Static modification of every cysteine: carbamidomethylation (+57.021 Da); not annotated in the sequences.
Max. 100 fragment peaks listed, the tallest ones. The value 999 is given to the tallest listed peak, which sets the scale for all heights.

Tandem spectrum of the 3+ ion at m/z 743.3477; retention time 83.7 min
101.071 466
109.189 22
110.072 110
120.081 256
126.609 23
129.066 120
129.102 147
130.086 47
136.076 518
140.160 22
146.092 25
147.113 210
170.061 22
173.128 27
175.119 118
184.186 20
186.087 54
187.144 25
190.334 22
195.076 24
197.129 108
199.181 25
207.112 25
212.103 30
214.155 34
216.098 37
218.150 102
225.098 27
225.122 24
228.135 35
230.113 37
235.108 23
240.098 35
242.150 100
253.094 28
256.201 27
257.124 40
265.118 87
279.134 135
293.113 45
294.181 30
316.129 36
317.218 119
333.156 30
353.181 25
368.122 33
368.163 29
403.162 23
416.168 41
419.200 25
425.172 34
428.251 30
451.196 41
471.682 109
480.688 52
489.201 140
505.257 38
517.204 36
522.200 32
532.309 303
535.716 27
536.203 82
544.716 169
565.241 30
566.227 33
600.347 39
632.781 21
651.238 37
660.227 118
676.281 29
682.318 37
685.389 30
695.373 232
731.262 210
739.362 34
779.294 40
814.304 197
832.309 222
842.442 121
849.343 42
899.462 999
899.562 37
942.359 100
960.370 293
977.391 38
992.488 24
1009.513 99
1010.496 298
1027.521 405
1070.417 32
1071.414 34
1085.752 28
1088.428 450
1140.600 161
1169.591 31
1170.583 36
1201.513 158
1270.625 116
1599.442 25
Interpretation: YEDHDATQQLQGFYSQVAK
Match confidence: 99%
Lower-ranked matches: none in contention
PTMs: none; Monoisotopic mass: 2227.0182 Da; Error: +1.4 ppm; Matched intensity: 79%; Bond coverage: 14 of 18; Protein match: Inter-alpha-trypsin inhibitor heavy chain H1 (ITIH1, P19827); Observed mass: 2227.021 Da; Residues the ladder does not order: Y1-E2, D3-D5, S15-Q16
Peaks accounted for: 147.113 (y1), 218.150 (y2), 317.218 (y3), 532.309 (y5), 695.373 (y6), 842.442 (y7), 899.462 (y8), 1027.521 (y9), 1140.600 (y10), 293.113 (b2), 660.227 (b5), 731.262 (b6), 832.309 (b7), 960.370 (b8), 480.688 (b8^2), 1088.428 (b9), 544.716 (b9^2), 1201.513 (b10), 129.102 (y1-H2O), 130.086 (y1-NH3), 428.251 (y4-NH3), 1009.513 (y9-H2O), 1010.496 (y9-NH3), 505.257 (y9-H2O^2), 814.304 (b7-H2O), 942.359 (b8-H2O), 471.682 (b8-H2O^2), 1070.417 (b9-H2O), 535.716 (b9-H2O^2), 536.203 (b9-NH3^2), 265.118 (a2), 186.087 (internal QG), 212.103 (internal TQ-H2O), 214.155 (internal QL-CO), 216.098 (internal SQ), 225.098 (internal DH-CO), 228.135 (internal QV), 230.113 (internal TQ), 242.150 (internal QL), 253.094 (internal DH), 257.124 (internal QQ), 333.156 (internal QGF), 368.122 (internal DHD), 368.163 (internal GFY), 101.071 (imm(Q)), 110.072 (imm(H)), 120.081 (imm(F)), 136.076 (imm(Y)), 1071.414 (b9-H2O isotope)

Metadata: In terms of species, the sample is from Homo sapiens. Fragmentation: HCD.